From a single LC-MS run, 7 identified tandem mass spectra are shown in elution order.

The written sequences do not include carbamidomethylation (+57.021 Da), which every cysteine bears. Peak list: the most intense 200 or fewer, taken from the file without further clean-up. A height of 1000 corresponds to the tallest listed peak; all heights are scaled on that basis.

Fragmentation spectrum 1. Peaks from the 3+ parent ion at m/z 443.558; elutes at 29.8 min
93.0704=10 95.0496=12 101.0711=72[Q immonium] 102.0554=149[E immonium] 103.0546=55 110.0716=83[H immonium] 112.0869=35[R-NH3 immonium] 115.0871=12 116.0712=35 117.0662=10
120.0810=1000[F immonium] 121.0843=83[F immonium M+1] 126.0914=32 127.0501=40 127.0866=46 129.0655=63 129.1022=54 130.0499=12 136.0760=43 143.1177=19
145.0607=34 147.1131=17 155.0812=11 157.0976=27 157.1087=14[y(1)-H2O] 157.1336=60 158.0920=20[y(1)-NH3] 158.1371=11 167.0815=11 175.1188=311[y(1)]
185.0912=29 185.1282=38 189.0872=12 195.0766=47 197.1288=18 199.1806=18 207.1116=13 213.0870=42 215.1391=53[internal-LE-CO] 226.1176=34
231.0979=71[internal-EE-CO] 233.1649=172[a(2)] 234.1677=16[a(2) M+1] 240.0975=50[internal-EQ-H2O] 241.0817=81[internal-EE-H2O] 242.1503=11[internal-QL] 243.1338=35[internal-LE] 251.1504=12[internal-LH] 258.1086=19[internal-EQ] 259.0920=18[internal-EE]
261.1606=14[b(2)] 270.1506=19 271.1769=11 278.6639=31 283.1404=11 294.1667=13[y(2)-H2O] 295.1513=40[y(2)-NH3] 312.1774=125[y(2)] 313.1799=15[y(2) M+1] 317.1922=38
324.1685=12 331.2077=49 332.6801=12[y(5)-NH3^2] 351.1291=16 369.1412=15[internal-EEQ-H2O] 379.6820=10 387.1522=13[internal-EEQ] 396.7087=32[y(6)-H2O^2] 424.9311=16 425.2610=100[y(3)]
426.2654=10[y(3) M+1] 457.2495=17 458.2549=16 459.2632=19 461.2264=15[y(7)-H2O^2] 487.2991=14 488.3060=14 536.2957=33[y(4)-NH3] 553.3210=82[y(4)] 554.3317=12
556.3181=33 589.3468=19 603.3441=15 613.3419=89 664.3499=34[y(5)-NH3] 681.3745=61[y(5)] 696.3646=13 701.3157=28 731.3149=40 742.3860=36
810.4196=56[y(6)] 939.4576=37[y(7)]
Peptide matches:
  FLEEEQQLHR - 0.99
PTMs: none
Calculated mass: 1327.6521 Da
Protein: Trichohyalin (TCHH, Q07283)
Protein positions: 1517-1526

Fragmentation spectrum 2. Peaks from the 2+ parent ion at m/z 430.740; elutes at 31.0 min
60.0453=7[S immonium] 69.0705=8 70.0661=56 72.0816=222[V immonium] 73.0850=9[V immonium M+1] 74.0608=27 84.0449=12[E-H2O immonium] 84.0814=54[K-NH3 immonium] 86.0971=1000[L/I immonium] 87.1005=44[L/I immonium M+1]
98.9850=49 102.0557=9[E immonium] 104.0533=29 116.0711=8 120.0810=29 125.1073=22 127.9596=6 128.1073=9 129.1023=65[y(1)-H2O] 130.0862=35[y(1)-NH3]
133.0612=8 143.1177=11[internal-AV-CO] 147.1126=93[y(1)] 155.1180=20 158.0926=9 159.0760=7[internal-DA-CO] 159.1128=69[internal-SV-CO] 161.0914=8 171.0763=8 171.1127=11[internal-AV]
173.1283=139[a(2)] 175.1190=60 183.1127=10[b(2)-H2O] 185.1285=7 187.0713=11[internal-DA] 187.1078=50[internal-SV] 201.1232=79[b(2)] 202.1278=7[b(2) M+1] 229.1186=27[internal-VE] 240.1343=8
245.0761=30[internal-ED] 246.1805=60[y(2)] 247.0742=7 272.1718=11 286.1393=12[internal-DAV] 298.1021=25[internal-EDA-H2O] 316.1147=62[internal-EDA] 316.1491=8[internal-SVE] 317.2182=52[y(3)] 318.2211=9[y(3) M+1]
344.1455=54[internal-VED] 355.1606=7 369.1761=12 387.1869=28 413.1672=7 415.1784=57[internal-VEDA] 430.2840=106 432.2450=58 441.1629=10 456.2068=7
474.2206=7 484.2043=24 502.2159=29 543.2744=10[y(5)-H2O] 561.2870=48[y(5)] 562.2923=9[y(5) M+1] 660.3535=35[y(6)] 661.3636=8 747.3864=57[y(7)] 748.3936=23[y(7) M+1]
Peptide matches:
  LSVEDAVK - 0.99
PTMs: none
Calculated mass: 859.4651 Da
Protein: Epiplakin (EPPK1, P58107)
Protein positions: 1298-1305

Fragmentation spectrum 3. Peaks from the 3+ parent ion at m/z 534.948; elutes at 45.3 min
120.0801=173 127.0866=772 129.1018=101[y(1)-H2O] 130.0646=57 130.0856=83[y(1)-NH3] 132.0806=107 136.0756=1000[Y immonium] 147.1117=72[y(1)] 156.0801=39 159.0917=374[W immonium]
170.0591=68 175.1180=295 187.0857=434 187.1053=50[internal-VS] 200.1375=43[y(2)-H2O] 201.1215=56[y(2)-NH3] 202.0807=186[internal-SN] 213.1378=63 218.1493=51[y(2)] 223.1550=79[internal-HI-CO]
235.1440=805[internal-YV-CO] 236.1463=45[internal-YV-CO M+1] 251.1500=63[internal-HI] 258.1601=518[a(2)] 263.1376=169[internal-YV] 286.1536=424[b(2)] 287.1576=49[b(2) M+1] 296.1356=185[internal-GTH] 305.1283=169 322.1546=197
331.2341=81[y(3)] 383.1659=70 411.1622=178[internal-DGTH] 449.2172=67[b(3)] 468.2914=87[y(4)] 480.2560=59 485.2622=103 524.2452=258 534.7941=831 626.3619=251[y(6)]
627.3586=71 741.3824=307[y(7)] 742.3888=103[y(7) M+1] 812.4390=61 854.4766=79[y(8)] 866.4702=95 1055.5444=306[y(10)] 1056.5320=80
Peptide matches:
  VWYVSNIDGTHIAK - 0.99
PTMs: none
Calculated mass: 1601.8202 Da
Protein: Glucose-6-phosphate isomerase (GPI, P06744)
Protein positions: 181-194

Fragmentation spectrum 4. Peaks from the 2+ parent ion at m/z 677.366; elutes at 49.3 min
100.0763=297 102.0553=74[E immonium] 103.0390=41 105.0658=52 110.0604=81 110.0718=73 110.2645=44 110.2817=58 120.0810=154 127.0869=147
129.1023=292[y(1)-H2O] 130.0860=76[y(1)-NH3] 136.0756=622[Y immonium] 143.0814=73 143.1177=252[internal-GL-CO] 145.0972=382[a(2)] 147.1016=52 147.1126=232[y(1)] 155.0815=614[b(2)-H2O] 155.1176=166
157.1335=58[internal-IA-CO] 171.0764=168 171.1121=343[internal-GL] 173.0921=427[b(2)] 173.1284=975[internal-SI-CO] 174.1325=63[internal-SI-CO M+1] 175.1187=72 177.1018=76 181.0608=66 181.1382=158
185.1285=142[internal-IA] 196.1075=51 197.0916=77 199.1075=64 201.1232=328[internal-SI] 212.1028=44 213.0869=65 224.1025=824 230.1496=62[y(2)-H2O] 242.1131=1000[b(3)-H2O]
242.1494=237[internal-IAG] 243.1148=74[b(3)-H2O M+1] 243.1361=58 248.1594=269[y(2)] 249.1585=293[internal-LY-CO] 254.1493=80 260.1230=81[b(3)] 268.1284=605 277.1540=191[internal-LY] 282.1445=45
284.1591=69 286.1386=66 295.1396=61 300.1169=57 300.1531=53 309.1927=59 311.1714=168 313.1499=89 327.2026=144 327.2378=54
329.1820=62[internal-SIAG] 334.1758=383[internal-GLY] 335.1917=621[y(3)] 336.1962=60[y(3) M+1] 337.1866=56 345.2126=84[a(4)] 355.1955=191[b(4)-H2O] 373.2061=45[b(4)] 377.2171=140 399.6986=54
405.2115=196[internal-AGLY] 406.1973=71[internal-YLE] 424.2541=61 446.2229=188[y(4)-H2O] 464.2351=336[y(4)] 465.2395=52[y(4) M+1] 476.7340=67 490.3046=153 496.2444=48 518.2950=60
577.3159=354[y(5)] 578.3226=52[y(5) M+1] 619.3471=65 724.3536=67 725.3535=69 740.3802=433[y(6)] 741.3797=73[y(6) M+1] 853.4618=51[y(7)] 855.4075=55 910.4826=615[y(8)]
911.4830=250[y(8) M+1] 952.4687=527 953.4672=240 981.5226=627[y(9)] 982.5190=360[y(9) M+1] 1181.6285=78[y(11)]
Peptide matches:
  ATSIAGLYLESTK - 0.99
PTMs: none
Calculated mass: 1352.7187 Da
Protein: Isoform 3 of Dystonin (DST, Q03001-3)
Protein positions: 2136-2148

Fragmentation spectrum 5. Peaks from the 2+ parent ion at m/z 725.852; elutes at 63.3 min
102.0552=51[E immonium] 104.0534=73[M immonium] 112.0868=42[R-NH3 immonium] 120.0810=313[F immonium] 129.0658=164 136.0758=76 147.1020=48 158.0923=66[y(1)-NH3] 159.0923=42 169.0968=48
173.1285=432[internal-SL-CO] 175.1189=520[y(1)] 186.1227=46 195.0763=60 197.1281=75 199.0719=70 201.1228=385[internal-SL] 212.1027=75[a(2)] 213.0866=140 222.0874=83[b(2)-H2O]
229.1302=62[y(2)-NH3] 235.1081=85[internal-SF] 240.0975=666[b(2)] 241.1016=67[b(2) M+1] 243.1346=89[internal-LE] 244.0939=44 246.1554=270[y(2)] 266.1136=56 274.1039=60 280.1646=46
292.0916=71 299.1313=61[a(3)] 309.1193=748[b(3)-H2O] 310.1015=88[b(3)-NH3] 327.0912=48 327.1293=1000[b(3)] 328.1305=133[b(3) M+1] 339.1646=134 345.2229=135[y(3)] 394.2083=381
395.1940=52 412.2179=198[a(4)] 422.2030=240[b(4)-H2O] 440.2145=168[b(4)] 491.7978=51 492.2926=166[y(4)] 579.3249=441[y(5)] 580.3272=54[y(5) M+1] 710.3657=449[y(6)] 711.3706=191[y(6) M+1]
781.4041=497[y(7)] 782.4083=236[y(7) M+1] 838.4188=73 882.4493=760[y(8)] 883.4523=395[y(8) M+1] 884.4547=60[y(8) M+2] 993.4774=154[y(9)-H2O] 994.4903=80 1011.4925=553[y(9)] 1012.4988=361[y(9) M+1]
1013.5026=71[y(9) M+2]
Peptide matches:
  [Gln->pyro-Glu]-QQSLETAMSFVAR - 0.99
PTMs: cyclisation to pyroglutamate on the N-terminus
Calculated mass: 1449.6922 Da
Protein: Collagen alpha-3(VI) chain (COL6A3, P12111)
Protein positions: 2484-2496

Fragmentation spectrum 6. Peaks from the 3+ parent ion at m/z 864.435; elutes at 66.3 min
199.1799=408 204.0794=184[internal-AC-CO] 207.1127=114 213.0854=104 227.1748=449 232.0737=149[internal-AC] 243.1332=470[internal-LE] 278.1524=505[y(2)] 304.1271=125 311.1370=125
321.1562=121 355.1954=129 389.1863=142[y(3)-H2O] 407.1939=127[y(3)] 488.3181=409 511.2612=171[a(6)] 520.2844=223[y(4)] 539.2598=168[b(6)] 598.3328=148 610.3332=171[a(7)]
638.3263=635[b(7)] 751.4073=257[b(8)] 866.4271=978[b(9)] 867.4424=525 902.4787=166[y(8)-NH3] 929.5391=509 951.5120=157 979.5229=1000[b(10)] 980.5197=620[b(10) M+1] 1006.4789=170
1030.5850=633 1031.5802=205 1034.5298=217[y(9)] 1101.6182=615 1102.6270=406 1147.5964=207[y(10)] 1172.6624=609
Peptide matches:
  AATTGHVIDIYACALDQTGLLEMK - 0.90
PTMs: only the fixed ones
Calculated mass: 2590.2771 Da
Protein: Protein transport protein Sec23A (SEC23A, Q15436)
Protein positions: 338-361
Looks chimeric with: LLEAQAATGGIVDLLSR [z=2] - 227.1748 is b(2), 488.3181 is y(4), 929.5391 is y(9), 1030.5850 is y(10), 1101.6182 is y(11), 1172.6624 is y(12)

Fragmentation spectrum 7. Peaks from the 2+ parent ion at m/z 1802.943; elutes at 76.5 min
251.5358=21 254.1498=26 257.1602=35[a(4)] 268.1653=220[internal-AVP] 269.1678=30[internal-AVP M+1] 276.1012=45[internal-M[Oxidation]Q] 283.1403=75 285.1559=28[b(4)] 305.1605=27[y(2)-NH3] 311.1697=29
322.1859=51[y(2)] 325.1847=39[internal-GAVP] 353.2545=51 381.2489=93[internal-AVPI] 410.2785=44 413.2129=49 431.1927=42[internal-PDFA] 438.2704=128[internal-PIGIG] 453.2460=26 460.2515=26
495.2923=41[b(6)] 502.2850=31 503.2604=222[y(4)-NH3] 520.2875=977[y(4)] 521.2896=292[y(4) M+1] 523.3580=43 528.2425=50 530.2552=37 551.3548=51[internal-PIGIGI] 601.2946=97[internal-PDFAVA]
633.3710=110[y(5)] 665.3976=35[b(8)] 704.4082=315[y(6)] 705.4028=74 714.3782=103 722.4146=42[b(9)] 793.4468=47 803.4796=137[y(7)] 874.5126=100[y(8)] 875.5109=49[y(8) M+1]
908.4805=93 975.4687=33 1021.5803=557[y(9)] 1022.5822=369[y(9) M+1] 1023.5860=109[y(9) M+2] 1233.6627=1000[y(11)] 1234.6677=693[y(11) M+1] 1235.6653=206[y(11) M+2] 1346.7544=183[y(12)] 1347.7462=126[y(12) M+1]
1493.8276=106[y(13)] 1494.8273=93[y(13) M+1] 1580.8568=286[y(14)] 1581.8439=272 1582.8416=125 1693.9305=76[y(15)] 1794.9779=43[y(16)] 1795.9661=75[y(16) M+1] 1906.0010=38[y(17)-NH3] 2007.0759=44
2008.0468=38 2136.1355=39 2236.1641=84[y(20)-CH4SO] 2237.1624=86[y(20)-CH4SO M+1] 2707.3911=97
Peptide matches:
  GGAVPIGIGIGNADITEM[Oxidation]QTISFIPDFAVAIPTFR - 0.99
PTMs: oxidation on M18
Calculated mass: 3603.8647 Da
Protein: Collagen alpha-3(VI) chain (COL6A3, P12111)
Protein positions: 1158-1192

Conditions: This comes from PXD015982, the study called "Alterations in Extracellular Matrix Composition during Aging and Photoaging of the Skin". The sample derives from Homo sapiens. Cryo-milled skin was extracted step-wise into a cellular fraction (NaCl/CHAPS), a soluble ECM fraction (chaotrope) and an insoluble ECM fraction (CNBr digest). Each fraction was digested by FASP with trypsin and analysed by nanoLC C18 120-min gradient on an LTQ Orbitrap Velos with top-20 CID. Recorded for this sample: material: skin, hip. Proteolysis: trypsin. Instrument: LTQ Orbitrap Velos.